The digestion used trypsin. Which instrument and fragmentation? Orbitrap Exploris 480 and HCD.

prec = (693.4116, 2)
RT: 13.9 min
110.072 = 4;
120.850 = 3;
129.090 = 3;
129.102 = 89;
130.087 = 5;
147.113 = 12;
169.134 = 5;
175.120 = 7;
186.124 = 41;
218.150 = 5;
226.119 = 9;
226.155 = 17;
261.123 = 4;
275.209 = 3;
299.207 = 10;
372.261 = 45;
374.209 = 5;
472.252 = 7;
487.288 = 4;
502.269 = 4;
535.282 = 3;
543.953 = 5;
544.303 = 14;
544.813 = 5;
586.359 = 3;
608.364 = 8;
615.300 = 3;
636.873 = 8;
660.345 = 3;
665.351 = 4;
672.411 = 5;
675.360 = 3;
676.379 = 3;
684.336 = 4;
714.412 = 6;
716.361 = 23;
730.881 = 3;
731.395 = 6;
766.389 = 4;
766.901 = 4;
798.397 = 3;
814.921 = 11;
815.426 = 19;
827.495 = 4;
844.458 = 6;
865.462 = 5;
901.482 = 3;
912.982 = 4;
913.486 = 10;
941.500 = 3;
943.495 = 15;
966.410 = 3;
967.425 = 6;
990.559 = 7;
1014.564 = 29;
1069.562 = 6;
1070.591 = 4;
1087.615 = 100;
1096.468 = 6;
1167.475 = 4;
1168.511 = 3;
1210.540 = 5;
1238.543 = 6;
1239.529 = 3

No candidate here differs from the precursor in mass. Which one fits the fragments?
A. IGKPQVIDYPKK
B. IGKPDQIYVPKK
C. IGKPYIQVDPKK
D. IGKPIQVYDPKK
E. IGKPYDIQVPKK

Answer: C
Totals of matched b and y ions: 10 for A, 10 for B, 15 for C, 11 for D and 11 for E.

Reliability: secure, 99%
What each peak is: y1-H2O (129.102) | y1-NH3 (130.087) | y1 (147.113) | int GK (186.124) | int KP (226.155) | int PY (261.123) | y2 (275.209) | b3 (299.207) | y3 (372.261) | int PYI (374.209) | y4 (487.288) | int PYIQ (502.269) | y9^2 (544.303) | y5 (586.359) | y10^2 (608.364) | y11^2 (636.873) | b6 (672.411) | y6 (714.412) | int PYIQVD (716.361) | y7 (827.495) | y8 (990.559) | b9 (1014.564) | y9-NH3 (1070.591) | y9 (1087.615)